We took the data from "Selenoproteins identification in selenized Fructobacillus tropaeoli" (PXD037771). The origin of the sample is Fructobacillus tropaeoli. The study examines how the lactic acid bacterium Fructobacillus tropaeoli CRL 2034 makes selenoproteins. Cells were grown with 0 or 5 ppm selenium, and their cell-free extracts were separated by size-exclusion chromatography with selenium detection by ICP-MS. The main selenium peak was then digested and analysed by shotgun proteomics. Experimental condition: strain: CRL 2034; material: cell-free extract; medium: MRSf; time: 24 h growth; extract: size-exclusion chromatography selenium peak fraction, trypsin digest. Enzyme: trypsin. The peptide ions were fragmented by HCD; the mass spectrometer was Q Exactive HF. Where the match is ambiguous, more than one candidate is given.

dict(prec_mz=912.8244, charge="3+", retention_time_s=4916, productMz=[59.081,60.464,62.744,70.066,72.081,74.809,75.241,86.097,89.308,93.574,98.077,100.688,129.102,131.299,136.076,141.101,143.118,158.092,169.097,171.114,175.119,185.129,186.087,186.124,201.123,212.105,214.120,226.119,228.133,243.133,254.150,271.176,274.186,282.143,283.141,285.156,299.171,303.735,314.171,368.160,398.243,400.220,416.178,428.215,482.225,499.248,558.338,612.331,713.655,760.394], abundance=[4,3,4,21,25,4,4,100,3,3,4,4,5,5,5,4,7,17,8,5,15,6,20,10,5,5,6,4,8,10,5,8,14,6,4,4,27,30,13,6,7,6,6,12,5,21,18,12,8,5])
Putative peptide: NALEAIVTAINVSDLGLNPASDGNIVR
Certainty: 90%
Chemical formula: C117H198N34O41; Monoisotopic mass: 2735.4454 Da; Bond coverage: 9 of 26; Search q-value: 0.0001; Protein's organism: Fructobacillus tropaeoli; Measured neutral mass: 2735.451 Da; Stretches of unproven order: N1-A2, V7-A20, S21-D22, G23-I25
Labelled peaks:
70.066: imm(P)
72.081: imm(V)
86.097: imm(L/I)
141.101: internal-PA-CO
143.118: internal-LG-CO
158.092: a2
169.097: internal-PA
171.114: internal-LG
175.119: y1
185.129: internal-AL
186.087: b2
186.124: internal-NV-CO
201.123: internal-VT
212.105: internal-NP
214.120: internal-NV
228.133: internal-IN
243.133: internal-LE
271.176: a3
274.186: y2
282.143: b3-NH3
283.141: internal-NPA
285.156: internal-GLN
299.171: b3
314.171: internal-ALE
400.220: a4
416.178: internal-NVSD
428.215: b4
482.225: b5-NH3
499.248: b5
558.338: y5
612.331: b6
760.394: y7